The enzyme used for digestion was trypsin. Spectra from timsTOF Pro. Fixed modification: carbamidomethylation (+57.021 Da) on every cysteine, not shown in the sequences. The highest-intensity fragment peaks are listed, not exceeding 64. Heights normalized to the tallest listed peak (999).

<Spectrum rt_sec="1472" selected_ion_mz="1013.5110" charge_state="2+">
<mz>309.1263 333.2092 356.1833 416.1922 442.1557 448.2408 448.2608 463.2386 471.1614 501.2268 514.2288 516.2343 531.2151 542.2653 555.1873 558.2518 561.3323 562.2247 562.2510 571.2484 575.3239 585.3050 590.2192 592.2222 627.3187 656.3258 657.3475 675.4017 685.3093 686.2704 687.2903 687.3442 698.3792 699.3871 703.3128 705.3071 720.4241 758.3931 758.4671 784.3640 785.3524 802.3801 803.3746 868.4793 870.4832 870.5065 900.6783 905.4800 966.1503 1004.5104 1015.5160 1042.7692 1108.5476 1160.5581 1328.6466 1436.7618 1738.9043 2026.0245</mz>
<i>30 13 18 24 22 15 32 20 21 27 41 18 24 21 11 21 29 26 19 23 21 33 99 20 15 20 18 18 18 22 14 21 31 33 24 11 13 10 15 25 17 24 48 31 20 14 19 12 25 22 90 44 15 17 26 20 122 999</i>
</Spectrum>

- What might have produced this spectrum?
  1. DTAGNMIVGDAIGLIHDSVK 99%

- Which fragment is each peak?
  333.2092 (y3 +SVK) | 448.2408 (y4 +D) | 585.3050 (y5 +H) | 698.3792 (y6 +I) | 868.4793 (y8 +GL) | 1738.9043 (y17) | 905.4800 (y18²⁺ +A) | 590.2192 (b6) | 703.3128 (b7 +I) | 802.3801 (b8 +V) | 1328.6466 (b14) | 575.3239 (y11-H2O²⁺) | 442.1557 (b5-NH3) | 685.3093 (b7-H2O) | 686.2704 (b7-NH3) | 784.3640 (b8-H2O) | 785.3524 (b8-NH3) | 562.2247 (a6) | 1004.5104 (prec-H2O²⁺) | 2026.0245 (prec) | 416.1922 (GNMI internal)

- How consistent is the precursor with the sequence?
  Using the theoretical m/z of 1013.5173, one obtains an error of -6.2 ppm.

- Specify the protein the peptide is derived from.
  Type II secretion system protein (Amuc_1584, B2ULL7), residues 314 to 333.

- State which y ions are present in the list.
  y3, y4, y5, y6, y8, y17 and y18.

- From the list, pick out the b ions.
  b6, b7, b8 and b14.